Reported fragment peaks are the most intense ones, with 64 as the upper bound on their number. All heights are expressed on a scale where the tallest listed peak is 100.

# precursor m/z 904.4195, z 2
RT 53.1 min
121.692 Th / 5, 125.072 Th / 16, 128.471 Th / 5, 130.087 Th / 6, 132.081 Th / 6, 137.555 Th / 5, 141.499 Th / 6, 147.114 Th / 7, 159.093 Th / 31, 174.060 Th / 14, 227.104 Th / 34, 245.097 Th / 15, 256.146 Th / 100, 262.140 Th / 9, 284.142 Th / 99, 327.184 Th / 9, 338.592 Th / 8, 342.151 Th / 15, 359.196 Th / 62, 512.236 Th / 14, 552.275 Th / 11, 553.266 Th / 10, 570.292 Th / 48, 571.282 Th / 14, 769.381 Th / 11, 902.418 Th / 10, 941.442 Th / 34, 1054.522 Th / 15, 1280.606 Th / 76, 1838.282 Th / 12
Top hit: [+42.0106]-MAPWPELGDAQPNPDK
Probability: 0.90
Precursor error: -0.1 ppm; Matched intensity: 76%; Cleavages seen: 10 of 15; Observed mass: 1806.824 Da; Order not shown by the fragments: W4-E6, G8-D9, A10-Q11, P12-N13
Matched peaks: 130.09 y1-NH3+; 147.11 y1+; 159.09 Imm-W; 174.06 b1+; 227.10 internal PE; 245.10 b2+; 256.15 internal PW-CO; 262.14 y2+; 284.14 internal PW; 342.15 b3+; 359.20 y3+; 512.24 internal PELGD; 552.28 y5-H2O+; 553.27 y5-NH3+; 570.29 y5+; 769.38 y7+; 941.44 y9+; 1054.52 y10+

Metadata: Taxon: Homo sapiens. Proteolytic enzyme: trypsin. Fragmentation = HCD.